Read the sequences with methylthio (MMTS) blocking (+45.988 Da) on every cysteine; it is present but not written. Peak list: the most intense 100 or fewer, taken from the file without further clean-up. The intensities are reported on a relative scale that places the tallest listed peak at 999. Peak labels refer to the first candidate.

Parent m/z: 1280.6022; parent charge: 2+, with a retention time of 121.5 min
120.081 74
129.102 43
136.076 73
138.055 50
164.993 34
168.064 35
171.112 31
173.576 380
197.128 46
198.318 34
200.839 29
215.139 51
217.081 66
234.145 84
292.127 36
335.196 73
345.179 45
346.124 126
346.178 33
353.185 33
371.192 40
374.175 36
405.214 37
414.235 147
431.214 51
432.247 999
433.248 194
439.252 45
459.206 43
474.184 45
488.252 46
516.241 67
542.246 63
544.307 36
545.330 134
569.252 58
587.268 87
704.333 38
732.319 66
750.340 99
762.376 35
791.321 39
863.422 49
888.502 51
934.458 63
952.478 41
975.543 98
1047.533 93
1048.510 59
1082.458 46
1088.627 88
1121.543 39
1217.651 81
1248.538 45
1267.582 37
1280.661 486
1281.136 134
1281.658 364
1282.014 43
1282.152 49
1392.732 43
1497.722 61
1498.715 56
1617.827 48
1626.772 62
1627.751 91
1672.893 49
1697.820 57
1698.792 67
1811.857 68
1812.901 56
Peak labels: 234.145 y2; 335.196 y3; 432.247 y4; 545.330 y5; 888.502 y8; 975.543 y9; 1088.627 y10; 1217.651 y11; 1497.722 y13; 1626.772 y14; 217.081 b2; 346.124 b3; 459.206 b4; 516.241 b5; 587.268 b6; 750.340 b7; 863.422 b8; 934.458 b9; 129.102 y1-H2O; 414.235 y4-H2O; 569.252 b6-H2O; 732.319 b7-H2O; 431.214 a4; 171.112 IG internal; 371.192 EIGA internal; 374.175 MEL internal; 405.214 IGAY internal; 136.076 immonium Y; 433.248 y4 isotope; 1498.715 y13 isotope
Top hit: TDEIGAYLAECMELSTELIPTSK
ID confidence: 0.99
Modifications: only the fixed ones | Chemical formula: C109H178N24O40S3 | Calculated monoisotopic mass: 2559.1794 Da | Explained intensity: 50% | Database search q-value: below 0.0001 | Protein: Ectonucleoside triphosphate diphosphohydrolase 1 (Entpd1, P55772) | Organism: Mus musculus | Precursor neutral mass: 2559.190 Da | Order not shown by the fragments: T1-D2, C11-M12, T16-L18, S22-K23

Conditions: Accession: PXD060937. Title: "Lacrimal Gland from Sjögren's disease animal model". The specimen is from Mus musculus. Lacrimal glands lysed in 8 M urea buffer, sonicated; 200 µg protein digested with trypsin/Lys-C on S-Trap; nanoLC (C18, 120 min gradient) on Orbitrap Fusion, DDA top-20 HCD, label-free quantitation. Sample conditions: material: lacrimal gland; strain: NOR/LtJ (NOD-derived); health: Sjögren's disease model (dry eye); time: 38 weeks of age; extract: urea lysate, S-Trap tryptic digest. For digestion, trypsin was used. The mass spectrometer used was Orbitrap Fusion ETD, with HCD as the fragmentation method.